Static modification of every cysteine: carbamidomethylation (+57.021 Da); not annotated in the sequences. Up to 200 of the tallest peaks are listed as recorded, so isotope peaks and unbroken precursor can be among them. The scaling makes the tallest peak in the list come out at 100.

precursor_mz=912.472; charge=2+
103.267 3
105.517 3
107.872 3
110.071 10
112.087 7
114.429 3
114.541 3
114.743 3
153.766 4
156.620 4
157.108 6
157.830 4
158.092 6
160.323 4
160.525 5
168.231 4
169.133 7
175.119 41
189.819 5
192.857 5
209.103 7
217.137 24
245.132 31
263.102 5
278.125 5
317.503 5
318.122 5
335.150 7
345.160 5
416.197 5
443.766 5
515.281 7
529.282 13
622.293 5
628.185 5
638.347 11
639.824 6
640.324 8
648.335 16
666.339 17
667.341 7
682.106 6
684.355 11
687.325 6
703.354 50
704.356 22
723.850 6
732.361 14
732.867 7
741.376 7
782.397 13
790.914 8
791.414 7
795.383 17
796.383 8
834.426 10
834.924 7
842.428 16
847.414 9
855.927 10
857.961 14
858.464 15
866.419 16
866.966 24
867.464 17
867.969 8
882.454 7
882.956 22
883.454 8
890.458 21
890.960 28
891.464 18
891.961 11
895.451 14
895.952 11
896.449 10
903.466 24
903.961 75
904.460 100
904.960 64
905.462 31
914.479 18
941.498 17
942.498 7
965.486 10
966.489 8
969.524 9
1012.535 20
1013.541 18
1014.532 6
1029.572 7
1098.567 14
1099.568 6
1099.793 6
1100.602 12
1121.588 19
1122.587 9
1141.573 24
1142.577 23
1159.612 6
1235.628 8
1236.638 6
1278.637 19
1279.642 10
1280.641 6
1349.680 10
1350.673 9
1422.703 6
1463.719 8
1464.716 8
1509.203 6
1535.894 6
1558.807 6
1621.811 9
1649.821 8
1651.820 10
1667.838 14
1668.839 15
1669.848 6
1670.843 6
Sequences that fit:
1. IMVNAHEAVRPTGLCR (prob. 0.99)
Chemical formula: C76H130N26O22S2 | Monoisotopic mass: 1822.9294 Da | Share of listed intensity explained: 62% | Bond coverage: 10 of 15 | Observed mass: 1822.929 Da | Stretches of unproven order: V3-A5, P11-L14
Matched peaks:
904.460 → precursor-17^2 iso1
903.961 → precursor-17^2
904.960 → precursor-17^2 iso2
703.354 → y6
175.119 → y1
245.132 → b2
905.462 → precursor-17^2 iso3
1141.573 → y10-17
217.137 → a2
903.466 → precursor-18^2
1142.577 → y10-17 iso1
704.356 → y6 iso1
1012.535 → y9-17
1278.637 → y11-17
1121.588 → b10
1013.541 → y9-17 iso1
666.339 → b6
795.383 → b7
941.498 → y8-17
648.335 → y11^2
842.428 → y7-17
866.419 → b8
732.361 → y13-17^2
529.282 → b5
638.347 → a6
1349.680 → y12-17
855.927 → y15^2
1279.642 → y11-17 iso1
965.486 → b9
110.071 → imm H
1350.673 → y12-17 iso1
1122.587 → b10 iso1
847.414 → y15-17^2
1649.821 → b15
1464.716 → y13-17 iso1
1463.719 → y13-17
966.489 → b9 iso1
640.324 → y11-17^2 iso1
796.383 → b7 iso1
515.281 → y9^2
209.103 → AH internal
732.867 → y13-17^2 iso1
667.341 → b6 iso1
942.498 → y8-17 iso1
112.087 → imm R-17
335.150 → y2
157.108 → y1-18
1280.641 → y11-17 iso2
158.092 → y1-17
639.824 → y11-17^2
416.197 → MVNA internal
345.160 → MVN internal
318.122 → y2-17

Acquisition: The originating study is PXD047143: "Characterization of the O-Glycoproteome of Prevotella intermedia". Source organism: Prevotella intermedia ATCC 25611 = DSM 20706. Conditions of this sample: strain: ATCC 25611. The enzyme used for digestion was trypsin. Instrument = Orbitrap Fusion Lumos.